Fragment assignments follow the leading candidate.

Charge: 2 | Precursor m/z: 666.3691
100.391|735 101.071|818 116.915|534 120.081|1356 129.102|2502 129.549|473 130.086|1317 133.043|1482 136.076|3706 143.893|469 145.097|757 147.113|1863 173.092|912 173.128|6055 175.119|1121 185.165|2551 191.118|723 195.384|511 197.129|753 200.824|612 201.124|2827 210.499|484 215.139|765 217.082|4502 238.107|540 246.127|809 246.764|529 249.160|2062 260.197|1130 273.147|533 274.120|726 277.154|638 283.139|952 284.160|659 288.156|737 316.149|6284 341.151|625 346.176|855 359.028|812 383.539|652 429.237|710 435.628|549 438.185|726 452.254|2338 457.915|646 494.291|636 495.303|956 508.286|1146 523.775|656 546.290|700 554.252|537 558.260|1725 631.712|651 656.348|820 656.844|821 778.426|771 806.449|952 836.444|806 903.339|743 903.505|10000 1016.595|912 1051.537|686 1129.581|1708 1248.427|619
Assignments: 903.51 y8, 316.15 b3, 217.08 b2, 136.08 immonium Y, 452.25 y8^2+, 508.29 y4, 175.12 y1, 283.14 int PGQ, 806.45 y7, 1016.60 y9, 101.07 immonium Q, 288.16 a3, 429.24 b4
Assignment: TDVLPGQLGYLR
Probability: 99%
Elemental formula: C60H98N16O18
Calculated monoisotopic mass: 1330.7245 Da
Explained intensity: 39%
Protein's organism: Mus musculus
Measured neutral mass: 1330.724 Da
Residues whose order the peaks leave open: T1-D2, G6-L8, G9-L11

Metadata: Organism of origin: Mus musculus. Sample conditions: material: retina; genotype: wild type; health: healthy; time: postnatal day 38; setting: dark rearing to postnatal day 28, then cyclic light rearing for 9 days; sex: male. The proteins were cleaved with trypsin. Tandem mass spectra were obtained on Q Exactive by means of HCD fragmentation.